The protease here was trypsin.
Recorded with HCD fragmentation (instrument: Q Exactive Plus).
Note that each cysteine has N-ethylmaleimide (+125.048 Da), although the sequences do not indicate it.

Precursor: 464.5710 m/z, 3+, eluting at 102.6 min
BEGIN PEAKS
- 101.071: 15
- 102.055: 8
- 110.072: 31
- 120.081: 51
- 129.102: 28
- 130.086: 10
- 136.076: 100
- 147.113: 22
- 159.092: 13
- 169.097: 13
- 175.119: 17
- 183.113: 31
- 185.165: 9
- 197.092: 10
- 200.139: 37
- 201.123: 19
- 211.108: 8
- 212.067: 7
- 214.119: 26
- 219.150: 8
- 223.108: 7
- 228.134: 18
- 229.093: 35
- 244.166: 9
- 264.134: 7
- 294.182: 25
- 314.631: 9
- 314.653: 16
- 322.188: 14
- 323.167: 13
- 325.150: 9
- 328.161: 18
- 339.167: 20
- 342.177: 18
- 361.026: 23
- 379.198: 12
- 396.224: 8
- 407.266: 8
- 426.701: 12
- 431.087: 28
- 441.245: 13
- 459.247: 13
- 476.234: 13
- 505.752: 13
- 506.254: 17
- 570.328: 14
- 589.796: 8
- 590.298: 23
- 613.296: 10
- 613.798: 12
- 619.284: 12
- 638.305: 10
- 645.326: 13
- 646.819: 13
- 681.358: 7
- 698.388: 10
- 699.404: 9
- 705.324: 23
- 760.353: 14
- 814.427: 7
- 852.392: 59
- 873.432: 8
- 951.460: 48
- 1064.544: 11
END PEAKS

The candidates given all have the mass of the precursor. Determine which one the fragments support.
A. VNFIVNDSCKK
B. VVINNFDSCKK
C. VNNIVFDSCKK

C, which is VNNIVFDSCKK. In terms of matched b and y ions, the counts are 6 for A, 6 for B and 13 for C.

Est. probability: 0.99
Identified fragments: {"y1": 147.113, "y4": 590.298, "y5": 705.324, "y6": 852.392, "y6^2": 426.701, "y7": 951.460, "y7^2": 476.234, "y8": 1064.544, "y9^2": 589.796, "y10^2": 646.819, "b2": 214.119, "b3": 328.161, "b4": 441.245, "y1-H2O": 129.102, "y1-NH3": 130.086, "y10-NH3^2": 638.305, "b2-NH3": 197.092, "internal NNI": 342.177, "imm(F)": 120.081}
Another precursor seems to contribute: YSQHLDWHFR (3+), giving y1 175.119, y2 322.188, y3 459.247, y4 645.326, y5 760.353, y6 873.432